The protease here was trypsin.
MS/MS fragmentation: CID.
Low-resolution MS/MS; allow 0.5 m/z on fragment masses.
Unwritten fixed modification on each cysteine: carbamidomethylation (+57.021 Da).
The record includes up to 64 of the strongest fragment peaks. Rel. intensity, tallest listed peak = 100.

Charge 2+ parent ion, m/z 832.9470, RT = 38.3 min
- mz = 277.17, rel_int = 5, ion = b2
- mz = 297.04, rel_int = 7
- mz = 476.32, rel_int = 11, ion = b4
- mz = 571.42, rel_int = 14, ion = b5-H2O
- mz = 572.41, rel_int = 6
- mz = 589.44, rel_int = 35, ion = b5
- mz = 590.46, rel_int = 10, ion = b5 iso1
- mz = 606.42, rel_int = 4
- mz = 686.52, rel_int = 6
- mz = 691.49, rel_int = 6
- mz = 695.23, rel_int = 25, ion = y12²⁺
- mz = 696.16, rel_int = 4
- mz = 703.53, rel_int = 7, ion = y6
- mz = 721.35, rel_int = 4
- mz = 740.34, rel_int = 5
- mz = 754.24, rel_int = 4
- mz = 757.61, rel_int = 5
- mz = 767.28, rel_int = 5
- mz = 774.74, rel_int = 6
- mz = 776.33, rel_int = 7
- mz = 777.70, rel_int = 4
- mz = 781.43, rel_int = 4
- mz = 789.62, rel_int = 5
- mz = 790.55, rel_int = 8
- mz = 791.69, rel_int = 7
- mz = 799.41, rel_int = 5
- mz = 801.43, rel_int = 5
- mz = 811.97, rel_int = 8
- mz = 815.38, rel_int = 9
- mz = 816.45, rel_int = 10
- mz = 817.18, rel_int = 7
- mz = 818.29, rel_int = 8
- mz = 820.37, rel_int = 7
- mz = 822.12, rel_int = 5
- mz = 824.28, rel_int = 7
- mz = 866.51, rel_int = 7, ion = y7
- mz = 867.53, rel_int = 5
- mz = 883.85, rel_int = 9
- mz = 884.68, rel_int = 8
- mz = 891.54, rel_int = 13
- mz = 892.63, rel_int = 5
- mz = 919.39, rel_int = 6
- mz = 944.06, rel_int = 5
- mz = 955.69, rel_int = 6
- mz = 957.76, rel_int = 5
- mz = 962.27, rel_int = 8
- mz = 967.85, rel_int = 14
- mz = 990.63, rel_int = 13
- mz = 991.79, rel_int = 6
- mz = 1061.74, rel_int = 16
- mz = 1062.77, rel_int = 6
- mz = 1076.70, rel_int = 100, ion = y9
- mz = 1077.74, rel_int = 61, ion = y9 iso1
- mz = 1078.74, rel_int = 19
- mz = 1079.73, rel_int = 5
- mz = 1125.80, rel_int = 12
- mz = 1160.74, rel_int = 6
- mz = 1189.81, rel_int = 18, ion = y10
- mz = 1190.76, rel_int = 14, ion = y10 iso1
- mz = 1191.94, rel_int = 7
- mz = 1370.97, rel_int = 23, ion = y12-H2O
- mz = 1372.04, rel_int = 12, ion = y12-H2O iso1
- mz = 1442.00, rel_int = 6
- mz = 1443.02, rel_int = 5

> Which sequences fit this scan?
FEAKLPLYGQELTR [very high]

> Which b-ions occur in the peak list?
b2, b4 and b5.

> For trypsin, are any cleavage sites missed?
1; cleavage was missed after K4.